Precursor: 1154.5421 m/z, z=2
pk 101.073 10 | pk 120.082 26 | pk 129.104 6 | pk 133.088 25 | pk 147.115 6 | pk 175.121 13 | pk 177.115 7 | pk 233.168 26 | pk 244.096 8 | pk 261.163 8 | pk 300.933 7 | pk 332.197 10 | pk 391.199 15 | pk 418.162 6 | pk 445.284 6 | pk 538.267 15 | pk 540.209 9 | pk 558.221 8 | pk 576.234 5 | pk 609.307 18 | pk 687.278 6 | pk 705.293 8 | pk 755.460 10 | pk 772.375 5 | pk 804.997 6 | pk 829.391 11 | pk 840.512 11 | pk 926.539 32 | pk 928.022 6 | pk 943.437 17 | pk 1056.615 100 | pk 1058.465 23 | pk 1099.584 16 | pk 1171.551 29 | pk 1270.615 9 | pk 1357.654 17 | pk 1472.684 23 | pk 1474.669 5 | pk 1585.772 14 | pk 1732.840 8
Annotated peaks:
mz,ion
175.121,y(1)+ +R
391.199,y(3)+ +TD
538.267,y(4)+ +F
609.307,y(5)+ +A
772.375,y(6)+ +Y
829.391,y(7)+ +G
943.437,y(8)+ +N
1058.465,y(9)+ +D
1171.551,y(10)+ +I
1270.615,y(11)+ +V
1357.654,y(12)+ +S
1472.684,y(13)+ +D
1585.772,y(14)+ +L
1732.840,y(15)+ +F
418.162,b(4)+
576.234,b(6)+ +GT
558.221,b(6)-H2O+
705.293,b(7)-H2O+
233.168,internal-FL-CO
244.096,internal-QD
261.163,internal-FL
101.073,Imm-Q
120.082,Imm-F
Suggested sequence: SSQDGTFLDSVIDNGYAFTDR 99%
Modified residues: none
Chemical formula: C99H146N26O38
Share of listed intensity explained: 55%
Bonds covered: 15 of 20
Source protein: dextransucrase (KIJ07_01180, A0ABS7V231)
Position in protein: 941-961
Residues whose order the peaks leave open: S1-D4, G5-T6, T19-D20

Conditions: The sample: material: bacterial cells; medium: meat simulation medium; time: exponential growth phase. enzyme=trypsin. Acquisition: HCD on Q Exactive HF-X.